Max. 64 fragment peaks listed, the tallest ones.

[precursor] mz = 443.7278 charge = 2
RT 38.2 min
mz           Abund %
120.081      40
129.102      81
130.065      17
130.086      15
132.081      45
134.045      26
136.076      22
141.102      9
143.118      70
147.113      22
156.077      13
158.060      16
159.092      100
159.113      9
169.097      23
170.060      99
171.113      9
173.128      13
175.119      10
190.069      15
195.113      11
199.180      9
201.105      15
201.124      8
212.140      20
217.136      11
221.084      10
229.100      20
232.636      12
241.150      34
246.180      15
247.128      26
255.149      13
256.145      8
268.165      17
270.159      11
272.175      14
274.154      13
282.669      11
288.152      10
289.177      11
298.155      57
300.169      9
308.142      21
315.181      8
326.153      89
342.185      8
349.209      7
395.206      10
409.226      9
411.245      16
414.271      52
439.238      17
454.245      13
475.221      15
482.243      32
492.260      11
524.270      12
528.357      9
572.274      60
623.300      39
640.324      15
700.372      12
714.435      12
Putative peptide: WKPPMID - high
Chemical formula: C42H63N9O10S
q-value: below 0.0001
Observed mass: 885.441 Da
Termini: one end was not made by the enzyme
Stretches of unproven order: none
Fragment annotation: 134.045 is y1; 247.128 is y2; 475.221 is y4; 572.274 is y5; 700.372 is y6; 315.181 is b2; 255.149 is b4++; 640.324 is b5; 298.155 is b2-NH3; 395.206 is b3-NH3; 492.260 is b4-NH3; 623.300 is b5-NH3; 326.153 is int. PPM; 342.185 is int. PMI; 439.238 is int. PPMI; 454.245 is int. KPPM; 159.092 is immonium W

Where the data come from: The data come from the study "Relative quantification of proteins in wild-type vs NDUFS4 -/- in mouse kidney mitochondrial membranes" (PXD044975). Organism: Mus musculus. Sample conditions: material: kidney mitochondrial membranes; genotype: wild type; health: healthy; time: age 4-5 weeks. Enzyme: trypsin. Instrument: Q Exactive HF (fragmentation by HCD).